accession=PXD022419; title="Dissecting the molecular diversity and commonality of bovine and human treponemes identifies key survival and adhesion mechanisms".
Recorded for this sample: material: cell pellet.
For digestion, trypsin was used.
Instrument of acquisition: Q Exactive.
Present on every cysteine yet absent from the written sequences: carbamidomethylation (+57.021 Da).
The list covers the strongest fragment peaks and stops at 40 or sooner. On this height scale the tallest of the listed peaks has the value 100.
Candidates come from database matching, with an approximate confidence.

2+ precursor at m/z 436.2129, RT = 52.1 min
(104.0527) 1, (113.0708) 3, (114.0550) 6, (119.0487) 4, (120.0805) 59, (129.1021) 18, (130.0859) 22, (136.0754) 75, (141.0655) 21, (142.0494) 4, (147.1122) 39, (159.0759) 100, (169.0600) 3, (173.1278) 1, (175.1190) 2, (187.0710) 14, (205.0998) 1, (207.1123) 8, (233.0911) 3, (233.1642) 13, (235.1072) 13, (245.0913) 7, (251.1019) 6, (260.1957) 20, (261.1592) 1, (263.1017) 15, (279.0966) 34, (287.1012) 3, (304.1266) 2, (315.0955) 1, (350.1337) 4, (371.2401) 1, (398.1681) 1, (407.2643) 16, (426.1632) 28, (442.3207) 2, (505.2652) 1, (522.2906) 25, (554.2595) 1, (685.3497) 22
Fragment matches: y(1) (147.1122) | y(2) (260.1957) | y(3) (407.2643) | y(4) (522.2906) | y(5) (685.3497) | b(2) (187.0710) | b(3) (350.1337) | y(1)-H2O (129.1021) | y(1)-NH3 (130.0859) | y(4)-NH3 (505.2652) | b(2)-H2O (169.0600) | a(2) (159.0759) | int AY-CO (207.1123) | int FI-CO (233.1642) | int AY (235.1072) | int YD-CO (251.1019) | int FI (261.1592) | int DF (263.1017) | int YD (279.0966) | int YDF (426.1632) | imm F (120.0805) | imm Y (136.0754)
Candidate sequences:
1. DAYDFIK (99%)
Molecular formula: C41H58N8O13 | Precursor mass error: -1.2 ppm | Share of listed intensity explained: 89% | Bonds covered: 5 of 6 | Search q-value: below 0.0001 | Neutral mass: 870.411 Da | Residues whose order the peaks leave open: D1-A2